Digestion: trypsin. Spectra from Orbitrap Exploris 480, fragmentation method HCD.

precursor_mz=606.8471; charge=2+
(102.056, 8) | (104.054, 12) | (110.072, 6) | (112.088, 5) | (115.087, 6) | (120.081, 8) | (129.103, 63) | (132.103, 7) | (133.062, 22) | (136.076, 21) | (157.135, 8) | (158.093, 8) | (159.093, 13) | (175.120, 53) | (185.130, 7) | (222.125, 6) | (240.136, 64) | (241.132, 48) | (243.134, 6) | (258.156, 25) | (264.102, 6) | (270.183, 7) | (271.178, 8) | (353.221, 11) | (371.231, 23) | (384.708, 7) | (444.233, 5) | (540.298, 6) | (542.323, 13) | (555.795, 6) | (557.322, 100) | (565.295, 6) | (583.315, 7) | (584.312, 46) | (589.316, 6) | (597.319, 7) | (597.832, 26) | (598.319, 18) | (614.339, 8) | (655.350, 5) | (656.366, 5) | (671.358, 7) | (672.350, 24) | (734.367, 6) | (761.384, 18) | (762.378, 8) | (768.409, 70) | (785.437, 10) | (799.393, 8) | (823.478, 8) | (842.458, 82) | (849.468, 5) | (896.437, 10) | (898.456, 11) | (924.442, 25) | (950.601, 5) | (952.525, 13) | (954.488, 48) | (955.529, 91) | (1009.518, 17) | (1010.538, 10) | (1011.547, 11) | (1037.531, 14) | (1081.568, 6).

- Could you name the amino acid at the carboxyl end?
  It is arginine (R).

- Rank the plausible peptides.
  EKIGLDPVWR
Match confidence: 99%

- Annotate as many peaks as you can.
  557.32: y4, 842.46: y7, 768.41: y6-NH3, 240.14: b2-H2O, 175.12: y1, 672.35: y5, 371.23: b3, 159.09: imm(W), 542.32: y9^2+, 353.22: b3-H2O, 785.44: y6, 102.06: a1, 158.09: y1-NH3, 384.71: y6-NH3^2+, 540.30: y4-NH3, 656.37: b6, 112.09: imm(R-NH3)

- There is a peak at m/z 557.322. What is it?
  At m/z 557.322: y4, corresponding to the last 4 residues (PVWR), charge 1+.